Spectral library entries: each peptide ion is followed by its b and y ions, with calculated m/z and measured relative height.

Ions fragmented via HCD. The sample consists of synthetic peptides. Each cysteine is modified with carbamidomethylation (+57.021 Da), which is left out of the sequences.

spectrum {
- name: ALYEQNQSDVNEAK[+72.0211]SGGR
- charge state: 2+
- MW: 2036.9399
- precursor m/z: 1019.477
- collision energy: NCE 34
m/e|relative abundance|assignment
175.119|17|y1
185.128|24|b2
232.140|9|y2
289.162|26|y3
348.192|20|b3
376.194|70|y4
477.234|13|b4
576.310|27|y5
647.347|43|y6
776.390|15|y7
890.433|66|y8
989.501|43|y9
1104.528|42|y10
1191.560|100|y11
1319.619|35|y12
1433.661|69|y13
1561.720|16|y14
1690.763|12|y15
}

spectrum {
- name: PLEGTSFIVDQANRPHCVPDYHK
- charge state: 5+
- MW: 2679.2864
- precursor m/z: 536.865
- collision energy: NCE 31
m/e|relative abundance|assignment
147.113|100|y1
211.144|19|b2
224.121|13|y3++
284.172|17|y2
340.187|19|b3
397.208|22|b4
498.256|17|b5
576.766|7|y9++
579.602|21|y14+++
585.288|29|b6
612.625|66|y15+++
650.320|68|y16+++
659.315|30|y5
699.343|13|y17+++
711.838|10|y11++
732.356|53|b7
747.357|10|y12++
811.386|24|y13++
813.418|2|b15++
845.401|4|b22+++
845.440|10|b8
868.900|42|y14++
918.434|33|y15++
1011.497|7|b18++
}

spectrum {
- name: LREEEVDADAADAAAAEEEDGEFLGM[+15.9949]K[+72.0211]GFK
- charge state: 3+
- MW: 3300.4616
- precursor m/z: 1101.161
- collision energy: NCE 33
m/e|relative abundance|assignment
147.113|24|y1
294.181|12|y2
351.203|46|y3
528.278|13|b4
529.243|43|b9++
551.319|48|y4
564.762|52|b10++
600.281|18|b11++
657.320|28|b5
657.794|70|b12++
693.313|28|b13++
698.354|16|y5
728.831|19|b14++
755.376|100|y6
756.389|57|b6
868.460|41|y7
871.416|58|b7
942.453|28|b8
1015.528|40|y8
1057.480|81|b9
1128.517|36|b10
1199.554|26|b11
1201.592|44|y10
1314.581|53|b12
1316.619|43|y11
1385.618|35|b13
1445.662|18|y12
1456.655|48|b14
1527.692|29|b15
1598.729|18|b16
1703.747|12|y14
}

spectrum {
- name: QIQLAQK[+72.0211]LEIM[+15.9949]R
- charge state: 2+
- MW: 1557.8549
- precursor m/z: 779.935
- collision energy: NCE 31
m/e|relative abundance|assignment
175.119|100|y1
242.150|92|b2
322.154|29|y2
370.208|58|b3
435.238|61|y3
483.293|54|b4
503.273|22|y7++
538.792|15|y8++
554.330|5|b5
564.281|67|y4
677.365|85|y5
682.388|6|b6
715.905|8|y11++
877.481|65|y6
1005.540|45|y7
1076.577|84|y8
1124.631|3|b9
1189.661|48|y9
1237.715|1|b10
1317.719|43|y10
}

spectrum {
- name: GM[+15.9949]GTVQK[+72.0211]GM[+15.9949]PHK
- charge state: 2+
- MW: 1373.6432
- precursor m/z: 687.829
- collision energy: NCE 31
m/e|relative abundance|assignment
147.113|24|y1
205.064|60|b2
262.086|17|b3
284.172|12|y2
363.133|32|b4
381.224|100|y3
393.202|2|y6++
457.232|10|y7++
462.202|10|b5
497.720|1|b9++
506.766|8|y8++
528.260|10|y4
546.247|1|b10++
557.290|4|y9++
585.281|92|y5
585.800|21|y10++
590.260|5|b6
659.318|2|y11++
785.397|56|y6
790.376|14|b7
847.398|2|b8
913.456|39|y7
994.433|6|b9
1012.524|30|y8
1091.486|1|b10
1113.572|11|y9
1170.594|38|y10
1228.545|2|b11
}